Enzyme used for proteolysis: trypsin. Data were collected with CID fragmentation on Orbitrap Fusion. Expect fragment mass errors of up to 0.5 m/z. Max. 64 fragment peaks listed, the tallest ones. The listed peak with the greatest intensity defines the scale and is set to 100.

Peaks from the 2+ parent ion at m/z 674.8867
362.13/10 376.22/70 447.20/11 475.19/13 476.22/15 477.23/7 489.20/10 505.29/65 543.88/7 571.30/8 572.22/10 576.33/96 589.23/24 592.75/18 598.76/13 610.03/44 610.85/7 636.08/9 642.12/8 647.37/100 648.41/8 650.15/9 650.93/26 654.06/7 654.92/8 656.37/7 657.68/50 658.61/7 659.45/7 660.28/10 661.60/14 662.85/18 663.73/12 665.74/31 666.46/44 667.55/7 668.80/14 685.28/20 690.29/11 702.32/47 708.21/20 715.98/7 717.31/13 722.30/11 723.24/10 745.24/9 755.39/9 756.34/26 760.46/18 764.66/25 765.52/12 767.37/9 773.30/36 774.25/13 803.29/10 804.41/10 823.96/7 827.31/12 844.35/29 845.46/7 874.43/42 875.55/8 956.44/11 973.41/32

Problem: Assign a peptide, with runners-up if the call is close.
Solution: FDVINLAAEK[+229.1629] 0.99

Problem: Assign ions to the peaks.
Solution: 376.22 (y1), 505.29 (y2), 576.33 (y3), 647.37 (y4), 760.46 (y5), 874.43 (y6), 543.88 (y8²⁺), 362.13 (b3), 475.19 (b4), 589.23 (b5), 702.32 (b6), 773.30 (b7), 844.35 (b8), 973.41 (b9), 571.30 (b5-H2O), 572.22 (b5-NH3), 685.28 (b6-NH3), 755.39 (b7-H2O), 756.34 (b7-NH3), 956.44 (b9-NH3), 447.20 (a4), 665.74 (precursor-H2O²⁺), 648.41 (y4 13C), 774.25 (b7 13C), 845.46 (b8 13C), 875.55 (y6 13C)

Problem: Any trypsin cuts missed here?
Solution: No.

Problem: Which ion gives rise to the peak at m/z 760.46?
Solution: At m/z 760.46 the ion is y5, which denotes the last 5 residues (LAAEK), charge 1+.

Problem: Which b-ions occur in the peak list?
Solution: b3, b4, b5, b6, b7, b8 and b9.

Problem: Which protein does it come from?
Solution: 5'-AMP-activated protein kinase subunit gamma-1 (PRKAG1, P54619), residues 244 to 253 (other genes whose proteins hold it: 1).